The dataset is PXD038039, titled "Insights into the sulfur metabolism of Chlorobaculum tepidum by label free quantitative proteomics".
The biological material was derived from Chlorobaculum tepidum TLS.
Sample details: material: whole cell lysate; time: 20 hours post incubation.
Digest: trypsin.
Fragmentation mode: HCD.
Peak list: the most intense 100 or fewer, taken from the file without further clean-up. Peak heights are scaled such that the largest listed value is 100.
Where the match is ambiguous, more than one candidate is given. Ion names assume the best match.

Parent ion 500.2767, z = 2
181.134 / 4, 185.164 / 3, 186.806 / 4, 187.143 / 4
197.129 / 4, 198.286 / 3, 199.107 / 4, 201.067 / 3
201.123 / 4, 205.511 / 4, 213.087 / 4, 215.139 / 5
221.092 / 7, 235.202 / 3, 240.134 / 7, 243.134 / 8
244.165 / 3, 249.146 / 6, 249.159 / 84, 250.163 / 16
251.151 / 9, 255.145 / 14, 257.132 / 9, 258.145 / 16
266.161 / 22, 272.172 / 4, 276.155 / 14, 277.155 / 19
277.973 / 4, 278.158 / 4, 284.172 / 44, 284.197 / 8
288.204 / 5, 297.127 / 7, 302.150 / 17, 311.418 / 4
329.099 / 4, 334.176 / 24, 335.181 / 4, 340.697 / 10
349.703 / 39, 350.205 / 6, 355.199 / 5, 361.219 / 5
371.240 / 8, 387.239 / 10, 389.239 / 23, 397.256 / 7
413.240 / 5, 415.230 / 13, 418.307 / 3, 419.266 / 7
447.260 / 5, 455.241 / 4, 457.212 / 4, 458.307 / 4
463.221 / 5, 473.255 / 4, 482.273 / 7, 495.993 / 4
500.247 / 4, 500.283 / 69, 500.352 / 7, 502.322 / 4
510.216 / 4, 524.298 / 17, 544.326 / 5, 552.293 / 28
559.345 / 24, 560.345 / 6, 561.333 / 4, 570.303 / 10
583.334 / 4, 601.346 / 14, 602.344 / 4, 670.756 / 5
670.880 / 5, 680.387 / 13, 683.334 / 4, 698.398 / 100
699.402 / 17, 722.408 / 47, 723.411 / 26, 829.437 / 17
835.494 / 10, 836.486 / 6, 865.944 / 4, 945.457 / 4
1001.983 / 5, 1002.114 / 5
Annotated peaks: 266.161 -> y2-H2O; 284.172 -> y2; 302.150 -> b3; 349.703 -> y6^2+; 350.205 -> y6^2+ 13C; 397.256 -> y3; 455.241 -> GFIH internal; 544.326 -> y4; 552.293 -> PGFIH internal; 601.346 -> y5; 602.344 -> y5 13C; 698.398 -> y6; 699.402 -> y6 13C; 829.437 -> y7
Assignment: GIMPGFIHK, 0.99
PTMs: none
Elemental formula: C47H74N12O10S
Error: +1.7 ppm
Explained intensity: 31%
Bonds covered: 6 of 8
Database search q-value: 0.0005